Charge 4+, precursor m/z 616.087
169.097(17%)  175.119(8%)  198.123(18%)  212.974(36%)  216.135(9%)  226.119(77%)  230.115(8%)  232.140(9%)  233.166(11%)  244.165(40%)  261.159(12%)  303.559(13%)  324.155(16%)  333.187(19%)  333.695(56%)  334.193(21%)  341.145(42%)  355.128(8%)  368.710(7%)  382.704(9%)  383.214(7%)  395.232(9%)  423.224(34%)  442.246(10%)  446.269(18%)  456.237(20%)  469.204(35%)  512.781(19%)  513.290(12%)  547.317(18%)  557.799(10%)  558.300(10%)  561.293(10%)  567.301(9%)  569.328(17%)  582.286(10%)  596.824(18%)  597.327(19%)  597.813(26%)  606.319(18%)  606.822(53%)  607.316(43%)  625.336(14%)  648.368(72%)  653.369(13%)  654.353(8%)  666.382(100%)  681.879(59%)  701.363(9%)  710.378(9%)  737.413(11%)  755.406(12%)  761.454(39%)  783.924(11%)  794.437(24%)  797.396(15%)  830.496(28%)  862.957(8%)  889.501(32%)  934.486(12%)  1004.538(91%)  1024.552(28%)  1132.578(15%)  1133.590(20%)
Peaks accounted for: 244.165 is y_2, 569.328 is y_5, 666.382 is y_6, 333.695 is y_6++, 737.413 is y_7, 794.437 is y_8, 382.704 is b_7++, 456.237 is b_8++, 1024.552 is b_9, 512.781 is b_9++, 596.824 is b_11++, 653.369 is b_12++, 681.879 is b_13++, 755.406 is b_14++, 783.924 is b_15++, 862.957 is b_17++, 648.368 is y_6-H2O, 934.486 is y_10-H2O, 710.378 is y_15-H2O++, 226.119 is GAP internal, 324.155 is PPE internal, 423.224 is PPEV internal, 597.327 is b_11++ iso1
Candidates:
1. VKLNDGHFIPALGFGTGAPPEVPK	very strong
Monoisotopic mass: 2460.3165 Da
Explained intensity: 46%
Backbone bonds with an ion: 13 of 23
Neutral mass: 2460.319 Da
Residues the ladder does not order: V1-H7, P10-A11, P20-V22, P23-K24

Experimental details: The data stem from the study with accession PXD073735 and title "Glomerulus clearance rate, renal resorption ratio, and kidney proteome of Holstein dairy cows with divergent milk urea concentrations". Organism: Bos taurus. Digested with trypsin. The mass spectrometer used for acquisition was Q Exactive HF.